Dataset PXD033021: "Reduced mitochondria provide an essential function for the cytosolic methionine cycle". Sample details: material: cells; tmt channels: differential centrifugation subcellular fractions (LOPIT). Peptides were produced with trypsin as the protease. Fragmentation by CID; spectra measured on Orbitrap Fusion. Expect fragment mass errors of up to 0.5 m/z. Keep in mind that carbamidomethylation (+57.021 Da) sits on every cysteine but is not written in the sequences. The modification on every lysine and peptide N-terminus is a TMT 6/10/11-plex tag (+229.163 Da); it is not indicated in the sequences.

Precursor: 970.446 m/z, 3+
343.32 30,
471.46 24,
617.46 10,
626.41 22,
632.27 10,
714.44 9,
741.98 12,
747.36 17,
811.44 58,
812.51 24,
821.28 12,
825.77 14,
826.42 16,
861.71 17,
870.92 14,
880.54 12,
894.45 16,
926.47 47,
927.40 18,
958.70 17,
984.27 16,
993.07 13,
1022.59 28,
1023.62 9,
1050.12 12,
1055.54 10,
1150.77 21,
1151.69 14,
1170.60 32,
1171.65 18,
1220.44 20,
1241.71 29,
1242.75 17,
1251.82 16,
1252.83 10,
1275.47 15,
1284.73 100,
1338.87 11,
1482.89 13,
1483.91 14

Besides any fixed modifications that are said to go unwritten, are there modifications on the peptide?
Modifications to report: none.

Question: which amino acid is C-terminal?
Residue: arginine (R).

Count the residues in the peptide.
The peptide has 24 residues.

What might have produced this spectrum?
MSLADFQQTSGSWADEDPDQQPAR [0.99]

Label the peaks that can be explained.
343.32 is y3 +PAR, 471.46 is y4 +Q, 811.44 is y7 +PDQ, 926.47 is y8 +D, 1055.54 is y9 +E, 1170.60 is y10 +D, 1241.71 is y11 +A, 880.54 is y16++, 632.27 is b4, 747.36 is b5 +D, 894.45 is b6 +F, 1022.59 is b7 +Q, 1150.77 is b8 +Q, 1251.82 is b9 +T, 626.41 is b9++, 1338.87 is b10 +S, 1482.89 is b12 +GS, 741.98 is b12++, 1050.12 is b17++, 1220.44 is b20++ +PDQ, 861.71 is b14-H2O++, 714.44 is y6 or y12++, 1275.47 is y23++ or b21-H2O++, 812.51 is y7 13C, 927.40 is y8 13C, 1023.62 is b7 13C, 1151.69 is b8 13C, 1171.65 is y10 13C, 1242.75 is y11 13C, 1252.83 is b9 13C, 1483.91 is b12 13C

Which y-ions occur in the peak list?
y3, y4, y7, y8, y9, y10, y11 and y16.

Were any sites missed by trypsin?
No, none.